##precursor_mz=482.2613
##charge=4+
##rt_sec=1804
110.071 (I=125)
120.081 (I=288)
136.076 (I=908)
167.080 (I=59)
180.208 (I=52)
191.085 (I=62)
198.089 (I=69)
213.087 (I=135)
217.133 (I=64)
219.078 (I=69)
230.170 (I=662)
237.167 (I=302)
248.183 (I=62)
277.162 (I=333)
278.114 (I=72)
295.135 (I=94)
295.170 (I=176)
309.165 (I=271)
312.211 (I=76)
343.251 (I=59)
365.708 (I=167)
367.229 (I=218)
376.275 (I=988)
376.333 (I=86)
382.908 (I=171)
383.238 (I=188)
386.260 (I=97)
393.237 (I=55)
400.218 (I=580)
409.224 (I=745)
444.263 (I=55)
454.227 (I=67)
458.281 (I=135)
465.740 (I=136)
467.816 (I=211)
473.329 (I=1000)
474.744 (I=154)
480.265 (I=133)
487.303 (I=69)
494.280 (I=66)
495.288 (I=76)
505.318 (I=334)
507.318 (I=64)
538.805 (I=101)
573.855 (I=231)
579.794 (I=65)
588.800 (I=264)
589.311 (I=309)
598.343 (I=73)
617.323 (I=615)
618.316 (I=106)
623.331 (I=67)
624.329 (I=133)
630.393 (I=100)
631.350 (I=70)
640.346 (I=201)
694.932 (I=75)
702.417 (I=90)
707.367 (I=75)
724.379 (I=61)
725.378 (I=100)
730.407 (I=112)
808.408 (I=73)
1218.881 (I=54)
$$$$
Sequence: (tmt)-YSHISMLDYNPK(tmt) [confident, 99%]
Formula: C82[13C]8H138N18[15N]2O24S
Calculated monoisotopic mass: 1925.0123 Da
Explained intensity: 60%
Bonds covered: 9 of 11
Source protein: Noelin (OLFM1, Q99784)
Position in protein: 446-457
Taxon: Homo sapiens
Precursor neutral mass: 1925.016 Da
Order not shown by the fragments: L7-D8, Y9-N10
Identified fragments: 473.329 [y2], 376.275 [y1], 136.076 [imm(Y)], 409.224 [b5++], 230.170 [whole tag], 617.323 [b3], 400.218 [b5-H2O++], 237.167 [y2++], 309.165 [b3++], 588.800 [b8++], 365.708 [b4++], 474.744 [b6++], 465.740 [b6-H2O++], 480.265 [b2], 110.071 [imm(H)], 730.407 [b4], 702.417 [a4], 278.114 [internal YN], 219.078 [internal SM], 579.794 [b8-H2O++], 191.085 [internal SM-CO], 393.237 [b1]

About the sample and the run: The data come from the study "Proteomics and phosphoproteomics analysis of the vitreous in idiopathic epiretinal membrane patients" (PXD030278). The sample was taken from Homo sapiens. Conditions of this sample: material: vitreous humor. The protein sample was treated with trypsin for digestion. The instrument was Orbitrap Exploris 480, and the fragmentation method was HCD.